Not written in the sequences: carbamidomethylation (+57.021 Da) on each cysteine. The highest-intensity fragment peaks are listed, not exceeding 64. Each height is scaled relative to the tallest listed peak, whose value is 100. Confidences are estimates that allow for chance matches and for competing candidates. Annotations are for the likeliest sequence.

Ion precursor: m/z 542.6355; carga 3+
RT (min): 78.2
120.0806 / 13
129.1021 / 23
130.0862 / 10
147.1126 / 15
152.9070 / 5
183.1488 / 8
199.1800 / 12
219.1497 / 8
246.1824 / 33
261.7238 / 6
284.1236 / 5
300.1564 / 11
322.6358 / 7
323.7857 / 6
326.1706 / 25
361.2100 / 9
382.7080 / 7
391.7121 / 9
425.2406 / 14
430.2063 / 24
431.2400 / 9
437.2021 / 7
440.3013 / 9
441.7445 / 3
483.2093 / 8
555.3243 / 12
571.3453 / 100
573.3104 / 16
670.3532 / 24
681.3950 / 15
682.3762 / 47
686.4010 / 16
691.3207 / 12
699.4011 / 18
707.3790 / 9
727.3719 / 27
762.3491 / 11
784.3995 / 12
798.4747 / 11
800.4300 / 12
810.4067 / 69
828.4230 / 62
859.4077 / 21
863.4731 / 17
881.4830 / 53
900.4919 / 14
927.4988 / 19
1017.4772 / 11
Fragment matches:
* 147.1126 = y1 +K
* 246.1824 = y2 +V
* 361.2100 = y3 +D
* 571.3453 = y5 +PL
* 699.4011 = y6 +Q
* 798.4747 = y7 +V
* 440.3013 = b4
* 555.3243 = b5 +D
* 670.3532 = b6 +N(+0.98)
* 727.3719 = b7 +G
* 828.4230 = b8 +T
* 927.4988 = b9 +V
* 129.1021 = y1-H2O
* 130.0862 = y1-NH3
* 681.3950 = y6-H2O
* 682.3762 = y6-NH3
* 441.7445 = y8-NH3 2+
* 810.4067 = b8-H2O
* 800.4300 = a8
* 326.1706 = internal-PLD
* 425.2406 = internal-PLDV
Candidates:
* GRILDN(+0.98)GTVQPLDVK	99%
PTMs: deamidation on N6 | Calculated mass: 1624.8784 Da | Error: +3.8 ppm | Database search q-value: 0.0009 | Organism: Salmonella typhimurium | Observed mass: 1624.885 Da | Residues the ladder does not order: G1-L4, P11-L12

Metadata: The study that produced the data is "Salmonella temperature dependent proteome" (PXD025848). Sample organism: Salmonella enterica subsp. enterica serovar Typhimurium str. 14028S. The sample: strain: 14028s (NCTC 12023); genotype: wild type; material: whole cell lysate; treatment: growth temperature 20 °C; medium: LB medium. Proteolysis was carried out with trypsin. Which instrument? Q Exactive.